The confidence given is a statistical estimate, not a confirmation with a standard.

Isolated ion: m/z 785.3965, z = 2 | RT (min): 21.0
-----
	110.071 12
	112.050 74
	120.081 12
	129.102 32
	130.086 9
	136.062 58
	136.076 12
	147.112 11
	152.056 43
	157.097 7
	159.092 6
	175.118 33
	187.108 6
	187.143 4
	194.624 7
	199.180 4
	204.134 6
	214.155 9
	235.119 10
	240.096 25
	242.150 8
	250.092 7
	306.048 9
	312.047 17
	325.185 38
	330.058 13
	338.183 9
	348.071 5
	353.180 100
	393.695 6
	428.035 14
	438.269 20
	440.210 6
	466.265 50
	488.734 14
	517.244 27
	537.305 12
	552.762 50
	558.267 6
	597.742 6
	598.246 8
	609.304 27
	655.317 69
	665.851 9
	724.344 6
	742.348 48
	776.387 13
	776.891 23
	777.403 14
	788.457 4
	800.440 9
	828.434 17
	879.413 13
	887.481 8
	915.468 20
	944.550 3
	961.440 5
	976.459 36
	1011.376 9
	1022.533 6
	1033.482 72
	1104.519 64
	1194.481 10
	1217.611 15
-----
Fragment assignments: 110.071 is imm H, 136.076 is imm Y, 175.118 is y1+, 214.155 is internal-QI-CO, 235.119 is internal-PH, 240.096 is b2+, 242.150 is internal-QI, 325.185 is a3+, 338.183 is y2+, 353.180 is b3+, 438.269 is a4+, 440.210 is y7++, 466.265 is b4+, 488.734 is y8++, 517.244 is y9++, 537.305 is b5+, 552.762 is y10++, 558.267 is y4+, 609.304 is y11++, 655.317 is y5+, 665.851 is y12++, 724.344 is y6-H2O+, 742.348 is y6+, 776.387 is precursor-H2O++, 776.891 is precursor-H2O++ iso1, 800.440 is a8+, 828.434 is b8+, 879.413 is y7+, 915.468 is b9+, 976.459 is y8+, 1033.482 is y9+, 1104.519 is y10+, 1217.611 is y11+
Match: (-17.03)-QQIIAGPHSPGYYR
Estimated confidence: very high, 99%
Alternative assignments: none close
PTMs: cyclisation to pyroglutamate on the N-terminus | Monoisotopic mass: 1568.7736 Da | Precursor error: +3.1 ppm | Explained intensity: 68% | Bonds covered: 11 of 13 | Taxon: Caulobacter vibrioides | Precursor neutral mass: 1568.778 Da | Order not shown by the fragments: Q1-Q2, G11-Y12

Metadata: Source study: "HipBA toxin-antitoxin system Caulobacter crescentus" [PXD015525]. The sample under study is from Caulobacter vibrioides NA1000. The study examines three hipBA toxin-antitoxin modules in Caulobacter crescentus and their role in antibiotic persistence and phosphorylation of aminoacyl-tRNA synthetases. These runs are an initial phosphoproteome of unstressed wild-type NA1000 in exponential growth, analysed as strong cation exchange fractions enriched for phosphopeptides. Sample conditions: strain: NA1000; material: cells; genotype: wild type; time: exponential phase; medium: PYE; extract: SCX fraction, IMAC phosphopeptide enrichment. The proteins had been digested by trypsin. The instrument was Q Exactive, and the fragmentation method was HCD.